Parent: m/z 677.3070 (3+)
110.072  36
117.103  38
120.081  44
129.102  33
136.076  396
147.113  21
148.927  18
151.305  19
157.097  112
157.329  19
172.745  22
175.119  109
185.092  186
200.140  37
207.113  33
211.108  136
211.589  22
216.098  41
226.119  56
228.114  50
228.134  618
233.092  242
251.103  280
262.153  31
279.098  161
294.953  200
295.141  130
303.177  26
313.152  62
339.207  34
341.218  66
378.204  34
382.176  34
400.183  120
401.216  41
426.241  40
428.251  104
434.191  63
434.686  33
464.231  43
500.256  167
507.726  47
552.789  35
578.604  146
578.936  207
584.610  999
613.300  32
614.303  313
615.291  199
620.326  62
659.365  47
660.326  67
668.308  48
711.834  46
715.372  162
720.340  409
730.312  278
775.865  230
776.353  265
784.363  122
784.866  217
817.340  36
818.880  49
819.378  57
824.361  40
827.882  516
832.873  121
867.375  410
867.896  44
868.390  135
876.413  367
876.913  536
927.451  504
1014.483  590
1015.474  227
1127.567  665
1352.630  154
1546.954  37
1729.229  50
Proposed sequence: YDPSQSPQLFHDDTHSR
Conf.: high, 99%
PTMs: none; Calculated mass: 2028.8926 Da; Precursor mass error: +3.2 ppm; Share of listed intensity explained: 51%; Protein match: Utrophin (UTRN, P46939); Residues: 3177-3193; Protein's organism: Homo sapiens; Precursor neutral mass: 2028.899 Da; Stretches of unproven order: Y1-D2, P7-L9, T14-H15
Peak annotations: 110.072 = immonium H | 120.081 = immonium F | 136.076 = immonium Y | 175.119 = y1 | 251.103 = a2 | 262.153 = y2 | 279.098 = b2 | 295.141 = internal PSQ-H2O | 313.152 = internal PSQ | 400.183 = internal PSQS | 434.191 = y7^2 | 500.256 = y4 | 507.726 = y8^2 | 584.610 = y15^3 | 615.291 = y5 | 668.308 = y11-NH3^2 | 711.834 = y12-NH3^2 | 720.340 = y12^2 | 730.312 = y6 | 775.865 = y13-NH3^2 | 784.363 = y13^2 | 784.866 = y13^2+i | 818.880 = y14-H2O^2 | 819.378 = y14-NH3^2 | 827.882 = y14^2 | 867.375 = y7 | 867.896 = y15-NH3^2 | 876.413 = y15^2 | 876.913 = y15^2+i | 1352.630 = y11

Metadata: Sample origin: Homo sapiens. Fragmentation by HCD.